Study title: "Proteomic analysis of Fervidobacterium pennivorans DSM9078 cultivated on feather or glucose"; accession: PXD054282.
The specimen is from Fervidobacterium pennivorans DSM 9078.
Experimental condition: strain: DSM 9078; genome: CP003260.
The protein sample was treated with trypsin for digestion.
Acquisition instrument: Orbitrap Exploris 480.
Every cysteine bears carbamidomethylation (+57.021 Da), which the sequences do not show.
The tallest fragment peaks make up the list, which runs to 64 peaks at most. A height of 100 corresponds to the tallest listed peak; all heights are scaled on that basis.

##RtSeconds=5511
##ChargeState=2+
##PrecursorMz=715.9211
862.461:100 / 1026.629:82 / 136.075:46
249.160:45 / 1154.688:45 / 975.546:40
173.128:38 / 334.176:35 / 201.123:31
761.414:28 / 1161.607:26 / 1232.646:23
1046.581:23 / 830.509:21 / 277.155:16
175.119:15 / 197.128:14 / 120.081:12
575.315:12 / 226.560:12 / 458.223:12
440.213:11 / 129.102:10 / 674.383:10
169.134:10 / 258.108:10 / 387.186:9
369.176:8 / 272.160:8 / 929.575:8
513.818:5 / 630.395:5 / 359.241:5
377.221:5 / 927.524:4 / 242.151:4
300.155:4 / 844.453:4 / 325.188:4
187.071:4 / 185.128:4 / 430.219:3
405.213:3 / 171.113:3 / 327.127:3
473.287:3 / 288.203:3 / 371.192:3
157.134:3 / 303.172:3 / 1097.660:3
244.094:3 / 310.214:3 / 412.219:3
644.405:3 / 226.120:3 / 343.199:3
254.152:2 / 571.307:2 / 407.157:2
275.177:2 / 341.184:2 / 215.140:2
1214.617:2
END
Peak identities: 175.119 is y1 +R; 288.203 is y2 +L; 359.241 is y3 +A; 630.395 is y6 +ALS; 830.509 is y8 +LS; 929.575 is y9 +V; 1026.629 is y10 +P; 513.818 is y10^2; 1097.660 is y11 +A; 1154.688 is y12 +G; 277.155 is b2 +YI; 334.176 is b3 +G; 405.213 is b4 +A; 249.160 is a2; 377.221 is a4; 226.120 is internal-GAP; 242.151 is internal-IGA; 254.152 is internal-LSA-H2O; 272.160 is internal-LSA; 310.214 is internal-PVL; 325.188 is internal-GAPV; 343.199 is internal-ALSA; 136.075 is immonium Y
Candidate peptides: {"YIGAPVLSALSALR": "medium", "YIGAPVLSSLAALR": "very low"}
Another sequence also explains some of the peaks.
Observed mass: 1429.828 Da